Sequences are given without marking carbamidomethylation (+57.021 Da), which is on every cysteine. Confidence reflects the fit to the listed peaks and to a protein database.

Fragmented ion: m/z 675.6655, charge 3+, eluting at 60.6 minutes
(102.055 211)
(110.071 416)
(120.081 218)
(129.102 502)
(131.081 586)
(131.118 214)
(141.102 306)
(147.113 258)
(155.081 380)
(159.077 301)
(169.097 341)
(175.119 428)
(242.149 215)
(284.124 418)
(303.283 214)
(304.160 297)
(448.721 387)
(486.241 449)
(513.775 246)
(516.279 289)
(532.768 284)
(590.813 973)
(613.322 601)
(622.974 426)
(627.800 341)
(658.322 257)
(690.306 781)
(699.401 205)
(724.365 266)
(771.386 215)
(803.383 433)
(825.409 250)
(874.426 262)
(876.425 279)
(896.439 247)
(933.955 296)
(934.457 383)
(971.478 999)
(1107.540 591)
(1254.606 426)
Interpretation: SAPGHALHPGEPALGEAEER, 90%
PTMs: none
Elemental formula: C86H133N27O30
Theoretical neutral mass: 2023.9712 Da
Matched intensity: 64%
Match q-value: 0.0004
From protein: Microtubule-associated protein 1A (MAP1A, P78559)
Position in protein: 964-983
Precursor neutral mass: 2023.975 Da
Peptide ends: one end was not made by the enzyme
Matched peaks: y9 (971.48), y6 (690.31), int PGHALH (613.32), a2 (131.08), y9²⁺ (486.24), y7 (803.38), y1 (175.12), y18³⁺ (622.97), y12 (1254.61), int PGE (284.12), immonium H (110.07), y18²⁺+i (934.46), int PG (155.08), y12²⁺ (627.80), int AP (169.10), int AP-CO (141.10), b2 (159.08), y2 (304.16), y18²⁺ (933.96), y17-H2O²⁺ (876.43), y8 (874.43), int ALG (242.15), b8 (771.39), immonium E (102.06)

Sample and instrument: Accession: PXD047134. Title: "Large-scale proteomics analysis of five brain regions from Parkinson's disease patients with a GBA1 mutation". The material is from Homo sapiens. Conditions of this sample: material: brain tissue; clinical group: idiopathic Parkinson's disease. Digest: trypsin. Which instrument and fragmentation? Q Exactive HF and HCD.